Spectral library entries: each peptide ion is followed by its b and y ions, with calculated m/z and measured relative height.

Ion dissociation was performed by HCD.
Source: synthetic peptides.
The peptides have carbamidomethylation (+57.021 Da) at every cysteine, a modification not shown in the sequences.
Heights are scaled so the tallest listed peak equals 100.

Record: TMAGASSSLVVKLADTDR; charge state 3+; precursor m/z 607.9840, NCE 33
175.12 75 y1
233.10 53 b2
304.13 10 b3
391.19 43 y3
506.22 12 y4
577.26 30 y5
608.85 14 y11++
652.36 23 y12++
690.34 50 y6
695.88 27 y13++
759.91 49 y15++
795.43 100 y16++
818.44 54 y7
917.51 65 y8
1016.57 46 y9
1129.66 15 y10
1216.69 12 y11

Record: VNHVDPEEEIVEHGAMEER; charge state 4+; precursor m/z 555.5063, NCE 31
175.12 13 y1
214.12 1 b2
282.63 1 y4++
283.14 16 b5++
304.16 30 y2
331.67 18 b6++
346.66 1 y6++
351.18 36 b3
353.16 4 y9+++
390.86 3 y10+++
396.19 15 b7++
415.18 70 y7++
433.20 10 y3
450.25 20 b4
460.71 15 b8++
479.71 29 y8++
525.23 5 b9++
529.24 78 y9++
552.25 16 y14+++
552.59 10 b15+++
564.24 13 y4
565.27 100 b5
581.77 1 b10++
585.78 56 y10++
635.28 11 y5
650.30 39 y11++
662.33 14 b6
669.30 1 y17+++
692.30 67 y6
707.32 2 y18+++
714.82 42 y12++
779.35 6 y13++
791.37 21 b7
792.87 1 b14++
827.87 3 y14++
828.39 3 b15++
829.36 32 y7
885.39 1 y15++
920.41 8 b8
934.92 1 y16++
958.40 24 y8
1049.45 7 b9
1057.47 11 y9
1162.54 1 b10
1170.56 2 y10

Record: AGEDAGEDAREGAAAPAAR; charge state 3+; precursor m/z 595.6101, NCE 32
129.07 13 b2
175.12 6 y1
207.63 3 y4++
258.11 12 b3
373.14 14 b4
414.25 14 y4
444.17 5 b5
485.26 9 y10++
520.78 31 y11++
556.32 9 y6
578.30 16 y12++
642.82 17 y13++
671.33 100 y14++
706.85 62 y15++
764.36 67 y16++
828.88 11 y17++
857.39 20 y18++

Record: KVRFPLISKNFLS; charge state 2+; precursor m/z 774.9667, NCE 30
106.05 1 y1
219.13 4 y2
228.17 1 b2
348.19 1 y6++
366.20 2 y3
371.24 2 b6++
384.27 10 b3
427.78 3 b7++
471.30 4 b8++
480.25 1 y4
531.34 9 b4
535.35 21 b9++
592.37 55 b10++
608.34 6 y5
628.39 2 b5
661.39 2 y11++
665.90 80 b11++
695.37 11 y6
710.92 2 y12++
722.45 100 b12++
741.48 17 b6
808.46 2 y7
854.56 43 b7
941.59 11 b8
1018.59 2 y9
1069.69 18 b9
1165.66 2 y10
1183.73 5 b10
1321.76 1 y11

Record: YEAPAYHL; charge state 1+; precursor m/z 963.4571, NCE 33
269.16 100 y2
293.11 16 b2
364.15 16 b3
432.22 27 y3
461.20 6 b4
503.26 5 y4
532.24 14 b5
600.31 64 y5
671.35 25 y6
695.30 13 b6
800.39 2 y7
832.36 21 b7